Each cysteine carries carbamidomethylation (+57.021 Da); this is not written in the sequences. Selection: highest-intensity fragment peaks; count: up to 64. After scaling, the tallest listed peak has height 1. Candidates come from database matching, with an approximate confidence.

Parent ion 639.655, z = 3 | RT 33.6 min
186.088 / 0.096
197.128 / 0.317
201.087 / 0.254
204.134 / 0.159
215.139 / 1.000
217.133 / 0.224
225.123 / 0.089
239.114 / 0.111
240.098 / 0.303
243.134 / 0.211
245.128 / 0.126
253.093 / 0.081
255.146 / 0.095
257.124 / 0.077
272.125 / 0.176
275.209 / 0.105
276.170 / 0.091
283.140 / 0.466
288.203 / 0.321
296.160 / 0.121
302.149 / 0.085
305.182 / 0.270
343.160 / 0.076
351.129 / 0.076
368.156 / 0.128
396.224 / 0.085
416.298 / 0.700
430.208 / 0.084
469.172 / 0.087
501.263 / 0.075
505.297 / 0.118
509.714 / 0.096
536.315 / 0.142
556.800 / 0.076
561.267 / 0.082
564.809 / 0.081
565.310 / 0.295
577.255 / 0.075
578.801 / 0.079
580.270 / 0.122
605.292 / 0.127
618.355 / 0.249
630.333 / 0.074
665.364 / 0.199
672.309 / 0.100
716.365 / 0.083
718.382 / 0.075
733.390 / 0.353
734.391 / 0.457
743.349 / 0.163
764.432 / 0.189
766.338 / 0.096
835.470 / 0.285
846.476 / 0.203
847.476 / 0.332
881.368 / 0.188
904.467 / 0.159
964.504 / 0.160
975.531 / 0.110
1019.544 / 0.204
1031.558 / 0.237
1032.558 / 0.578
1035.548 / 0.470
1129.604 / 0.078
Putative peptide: QQQYAAAHGSELQSLTGK (very likely, 90%)
Elemental formula: C81H129N25O29
Share of listed intensity explained: 15%
Bonds covered: 6 of 17
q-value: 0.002
Measured neutral mass: 1915.943 Da
Annotated peaks:
ion	m/z
y2	204.134
y3	305.182
y5	505.297
y10	1019.544
y11^2+	578.801
b2	257.124
y10-H2O^2+	501.263
b2-H2O	239.114
b2-NH3	240.098
b3-NH3	368.156
b6-H2O	672.309
b7-H2O	743.349
b11-H2O^2+	577.255

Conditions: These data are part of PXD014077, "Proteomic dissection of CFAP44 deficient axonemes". Source organism: Leishmania mexicana MHOM/GT/2001/U1103. Sample conditions: strain: MHOM/GT/2001/U1103 Cas9 T7; material: flagellar skeletons (axonemes) of promastigotes; genotype: parental (Cas9 T7); extract: detergent- and salt-insoluble flagellar skeleton fraction. The proteins underwent trypsin digestion. Instrument: Q Exactive, HCD.